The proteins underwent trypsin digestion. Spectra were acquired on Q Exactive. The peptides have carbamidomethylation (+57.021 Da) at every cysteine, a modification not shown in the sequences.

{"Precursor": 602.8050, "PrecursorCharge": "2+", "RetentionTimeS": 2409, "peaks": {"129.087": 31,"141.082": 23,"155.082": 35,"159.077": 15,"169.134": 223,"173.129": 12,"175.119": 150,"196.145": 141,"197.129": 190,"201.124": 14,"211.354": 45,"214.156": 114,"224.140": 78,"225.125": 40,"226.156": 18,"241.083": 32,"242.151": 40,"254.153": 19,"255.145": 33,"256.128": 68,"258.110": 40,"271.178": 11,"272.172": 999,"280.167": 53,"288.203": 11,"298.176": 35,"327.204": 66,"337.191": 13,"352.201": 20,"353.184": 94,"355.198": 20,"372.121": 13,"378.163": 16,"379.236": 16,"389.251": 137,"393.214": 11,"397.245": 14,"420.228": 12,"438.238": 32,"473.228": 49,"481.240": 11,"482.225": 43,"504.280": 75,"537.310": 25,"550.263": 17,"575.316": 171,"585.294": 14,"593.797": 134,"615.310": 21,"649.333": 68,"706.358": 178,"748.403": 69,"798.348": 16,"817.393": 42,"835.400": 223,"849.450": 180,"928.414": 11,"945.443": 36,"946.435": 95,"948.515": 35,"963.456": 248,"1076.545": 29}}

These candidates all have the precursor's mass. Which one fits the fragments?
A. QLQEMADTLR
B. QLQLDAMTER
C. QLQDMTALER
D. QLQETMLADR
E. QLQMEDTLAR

Which one? A, QLQEMADTLR. Matched b and y ions by option: 10 for A, 6 for B, 6 for C, 7 for D and 7 for E.

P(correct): 0.99
Peak annotations: y(8) at 963.456, y(7) at 835.400, y(6) at 706.358, y(5) at 575.316, y(1) at 175.119, y(3) at 389.251, parent-H2O^2 at 593.797, a(2) at 214.156, y(8)-NH3 at 946.435, b(3)-NH3 at 353.184, b(2)-H2O at 224.140, y(4) at 504.280, y(8)-H2O^2 at 473.228, y(7)-H2O at 817.393, b(2) at 242.151, b(2)-NH3 at 225.125, internal QE at 258.110, y(8)-H2O at 945.443, y(9) at 1076.545, b(3)-H2O at 352.201, b(7)-H2O at 798.348, y(2)-NH3 at 271.178, b(4)-H2O at 481.240, y(2) at 288.203
Another precursor seems to contribute: TGPVTVVYDPR [z=2] - b(2) at 159.077, b(3) at 256.128, y(2) at 272.172, b(4) at 355.198, y(4) at 550.263, y(5) at 649.333, y(6) at 748.403, y(7) at 849.450, y(8) at 948.515